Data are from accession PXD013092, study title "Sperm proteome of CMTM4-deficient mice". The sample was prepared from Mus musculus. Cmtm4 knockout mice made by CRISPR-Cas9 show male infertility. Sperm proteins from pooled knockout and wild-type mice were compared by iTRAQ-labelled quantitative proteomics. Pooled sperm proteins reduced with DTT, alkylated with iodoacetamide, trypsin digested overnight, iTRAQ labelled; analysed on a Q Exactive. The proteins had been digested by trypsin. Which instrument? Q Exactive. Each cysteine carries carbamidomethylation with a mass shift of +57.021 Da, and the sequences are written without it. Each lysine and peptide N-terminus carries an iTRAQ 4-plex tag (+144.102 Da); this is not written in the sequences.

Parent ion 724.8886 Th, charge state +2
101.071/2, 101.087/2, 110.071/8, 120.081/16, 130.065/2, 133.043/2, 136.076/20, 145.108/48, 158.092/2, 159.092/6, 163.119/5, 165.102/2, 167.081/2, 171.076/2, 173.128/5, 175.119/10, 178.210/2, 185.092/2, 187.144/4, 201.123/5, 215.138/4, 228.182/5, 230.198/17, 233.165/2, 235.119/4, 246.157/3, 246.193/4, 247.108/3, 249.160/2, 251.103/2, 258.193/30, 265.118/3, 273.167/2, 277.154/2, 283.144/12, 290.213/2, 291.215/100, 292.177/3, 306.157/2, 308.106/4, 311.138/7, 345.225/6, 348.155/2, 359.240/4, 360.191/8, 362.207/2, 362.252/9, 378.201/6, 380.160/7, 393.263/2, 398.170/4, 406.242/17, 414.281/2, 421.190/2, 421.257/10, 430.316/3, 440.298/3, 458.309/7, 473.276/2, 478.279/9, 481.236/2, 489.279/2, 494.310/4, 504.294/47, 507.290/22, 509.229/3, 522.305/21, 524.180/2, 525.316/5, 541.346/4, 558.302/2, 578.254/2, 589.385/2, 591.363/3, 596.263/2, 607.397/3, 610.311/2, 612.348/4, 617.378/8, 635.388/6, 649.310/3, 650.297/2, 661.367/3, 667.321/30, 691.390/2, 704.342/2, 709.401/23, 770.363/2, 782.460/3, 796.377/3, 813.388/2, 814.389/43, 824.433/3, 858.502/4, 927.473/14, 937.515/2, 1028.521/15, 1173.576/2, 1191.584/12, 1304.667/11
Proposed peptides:
1) LYTIFCTDK, probability 99%
Modifications: only the fixed ones
Chemical formula: C61[13C]6H105N13[15N]2O18S
Theoretical neutral mass: 1447.7625 Da
Mass error: +0.1 ppm
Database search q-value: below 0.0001
Organism: Mus musculus
Residues the ladder does not order: none
Matched peaks: 291.215 y(1), 145.108 tag ion, 504.294 b(3)-18, 814.389 y(5), 258.193 b(1), 667.321 y(4), 507.290 y(3), 522.305 b(3), 136.076 immonium Y, 406.242 y(2), 230.198 a(1), 120.081 immonium F, 1028.521 y(7), 927.473 y(6), 1191.584 y(8), 421.257 b(2), 617.378 b(4)-18, 360.191 YTI-18 internal, 635.388 b(4), 378.201 YTI internal, 187.144 TI-28 internal, 215.138 TI internal, 494.310 a(3), 308.106 FC internal, 265.118 YT internal, 782.460 b(5), 649.310 y(4)-18, 607.397 a(4), 247.108 YT-18 internal, 796.377 y(5)-18, 1173.576 y(8)-18, 489.279 y(3)-18, 393.263 a(2), 650.297 y(4)-17, 133.043 immonium C(cam), 362.207 TIF internal, 421.190 IFC internal, 524.180 FCTD internal